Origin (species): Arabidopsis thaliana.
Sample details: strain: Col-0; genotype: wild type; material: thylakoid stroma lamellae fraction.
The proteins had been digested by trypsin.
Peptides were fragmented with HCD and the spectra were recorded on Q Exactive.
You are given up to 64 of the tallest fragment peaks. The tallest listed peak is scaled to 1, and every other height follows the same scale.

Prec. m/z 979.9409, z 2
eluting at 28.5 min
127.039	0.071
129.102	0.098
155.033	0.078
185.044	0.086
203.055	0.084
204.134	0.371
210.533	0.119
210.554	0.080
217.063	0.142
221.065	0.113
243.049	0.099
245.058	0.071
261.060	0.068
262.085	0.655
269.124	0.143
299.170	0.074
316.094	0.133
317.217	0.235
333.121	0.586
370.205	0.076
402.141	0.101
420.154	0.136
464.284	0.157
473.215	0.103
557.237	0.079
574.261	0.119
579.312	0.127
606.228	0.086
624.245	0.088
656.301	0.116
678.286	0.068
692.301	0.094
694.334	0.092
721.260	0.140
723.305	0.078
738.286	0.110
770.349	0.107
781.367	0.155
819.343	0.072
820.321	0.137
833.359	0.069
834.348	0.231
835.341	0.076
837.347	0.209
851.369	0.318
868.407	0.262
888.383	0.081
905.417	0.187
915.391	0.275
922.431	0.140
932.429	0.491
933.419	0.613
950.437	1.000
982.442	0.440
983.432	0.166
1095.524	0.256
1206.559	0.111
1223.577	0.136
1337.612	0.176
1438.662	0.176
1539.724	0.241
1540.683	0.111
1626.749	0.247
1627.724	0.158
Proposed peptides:
1. M(+15.99)NASTTNQLNSSDDFLGK - 99%
Elemental formula: C79H127N23O33S
Calculated mass: 1957.8687 Da
Precursor mass error: -0.8 ppm
Explained intensity: 46%
Cleavages seen: 15 of 17
Source protein: Orf03 protein (orf03, Q38955)
Matched peaks: 262.085: b2 | 333.121: b3 | 982.442: y9 | 204.134: y2 | 851.369: y8-NH3 | 868.407: y8 | 1095.524: y10 | 1626.749: y15 | 1539.724: y14 | 317.217: y3 | 1337.612: y12 | 1438.662: y13 | 464.284: y4 | 781.367: y7 | 269.124: b3-CH4SO | 1223.577: y11 | 420.154: b4 | 316.094: b3-NH3 | 579.312: y5 | 1206.559: y11-NH3 | 402.141: b4-H2O | 129.102: y1-H2O | 694.334: y6 | 245.058: b2-NH3